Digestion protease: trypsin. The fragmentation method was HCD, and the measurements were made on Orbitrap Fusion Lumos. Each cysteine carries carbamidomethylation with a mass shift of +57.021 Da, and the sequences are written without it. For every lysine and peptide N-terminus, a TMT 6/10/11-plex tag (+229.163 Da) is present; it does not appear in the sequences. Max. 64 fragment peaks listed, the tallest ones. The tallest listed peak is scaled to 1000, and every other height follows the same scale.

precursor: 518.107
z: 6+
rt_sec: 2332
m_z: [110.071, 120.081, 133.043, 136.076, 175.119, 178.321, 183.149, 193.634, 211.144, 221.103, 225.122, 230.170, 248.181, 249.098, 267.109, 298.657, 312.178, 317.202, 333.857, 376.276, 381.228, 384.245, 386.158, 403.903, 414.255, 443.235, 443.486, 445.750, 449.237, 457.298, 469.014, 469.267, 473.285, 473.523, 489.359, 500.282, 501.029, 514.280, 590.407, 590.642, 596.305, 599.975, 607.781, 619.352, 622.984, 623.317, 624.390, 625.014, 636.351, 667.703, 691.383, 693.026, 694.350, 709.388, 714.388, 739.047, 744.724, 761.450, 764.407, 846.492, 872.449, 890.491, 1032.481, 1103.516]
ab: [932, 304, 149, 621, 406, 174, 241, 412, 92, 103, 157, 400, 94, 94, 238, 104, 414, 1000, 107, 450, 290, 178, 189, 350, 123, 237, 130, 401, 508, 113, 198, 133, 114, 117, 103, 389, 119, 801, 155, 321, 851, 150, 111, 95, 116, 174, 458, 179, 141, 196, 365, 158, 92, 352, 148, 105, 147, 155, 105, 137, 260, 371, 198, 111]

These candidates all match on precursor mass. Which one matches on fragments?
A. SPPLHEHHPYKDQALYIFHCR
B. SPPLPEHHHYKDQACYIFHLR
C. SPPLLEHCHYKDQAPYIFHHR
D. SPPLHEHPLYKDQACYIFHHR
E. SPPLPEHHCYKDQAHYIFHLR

D, peptide SPPLHEHPLYKDQACYIFHHR.

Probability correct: 0.99
Marked peaks: y1 +R 175.119, y2 +H 312.178, y3 +H 449.237, y3²⁺ 225.122, y4 +F 596.305, y4²⁺ 298.657, y5 +I 709.388, y6 +Y 872.449, y7 +C 1032.481, y8 +A 1103.516, y12³⁺ 622.984, y14³⁺ +PL 693.026, b1 +S 317.202, b2 +P 414.255, b4 +PL 624.390, b5 +H 761.450, b5²⁺ 381.228, b6 +E 890.491, b6²⁺ 445.750, b7²⁺ +H 514.280, b9²⁺ +PL 619.352, b12³⁺ +YKD 625.014, b13³⁺ +Q 667.703, b14³⁺ +A 691.383, b15³⁺ +C 744.724, y9-NH3²⁺ 607.781, int. PL-CO 183.149, int. PL 211.144, int. HE-H2O 249.098, int. HE 267.109, int. YKD 636.351, int. PLYKD 846.492, H immonium 110.071, F immonium 120.081, C(cam) immonium 133.043, Y immonium 136.076, whole tag 230.170, y12³⁺ 13C 623.317